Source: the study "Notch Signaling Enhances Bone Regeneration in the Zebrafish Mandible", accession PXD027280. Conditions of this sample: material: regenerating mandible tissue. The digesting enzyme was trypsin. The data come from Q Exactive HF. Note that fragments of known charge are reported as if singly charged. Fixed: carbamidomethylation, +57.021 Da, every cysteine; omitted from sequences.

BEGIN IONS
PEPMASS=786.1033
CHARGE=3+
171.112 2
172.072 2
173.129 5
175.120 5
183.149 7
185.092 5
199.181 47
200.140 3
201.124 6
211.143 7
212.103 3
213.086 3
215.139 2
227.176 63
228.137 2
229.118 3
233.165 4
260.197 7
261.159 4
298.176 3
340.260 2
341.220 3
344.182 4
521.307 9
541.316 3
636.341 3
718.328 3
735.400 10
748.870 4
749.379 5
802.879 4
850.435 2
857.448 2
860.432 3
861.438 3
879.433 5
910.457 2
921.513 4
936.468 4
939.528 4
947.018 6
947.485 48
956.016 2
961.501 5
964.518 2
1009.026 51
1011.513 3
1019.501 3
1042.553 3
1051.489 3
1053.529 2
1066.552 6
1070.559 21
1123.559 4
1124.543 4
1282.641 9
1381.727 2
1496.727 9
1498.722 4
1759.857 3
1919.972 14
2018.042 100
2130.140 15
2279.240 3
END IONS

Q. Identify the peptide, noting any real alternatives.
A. LIIPSLSRPTISMPDVDFNLK
Confidence: 0.99

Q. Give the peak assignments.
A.
- 260.20: y2
- 521.31: y4
- 261.16: y4²⁺
- 636.34: y5
- 735.40: y6
- 850.44: y7
- 947.49: y8
- 860.43: y15²⁺
- 1919.97: y17
- 1009.03: y18²⁺
- 2130.14: y19
- 227.18: b2
- 340.26: b3
- 199.18: a2
- 173.13: int(SL-CO)
- 183.15: int(IP-CO)
- 185.09: int(PS)
- 200.14: int(NL-CO)
- 201.12: int(SL)
- 211.14: int(IP)
- 213.09: int(PD)
- 215.14: int(TI)
- 228.14: int(NL)
- 298.18: int(IPS)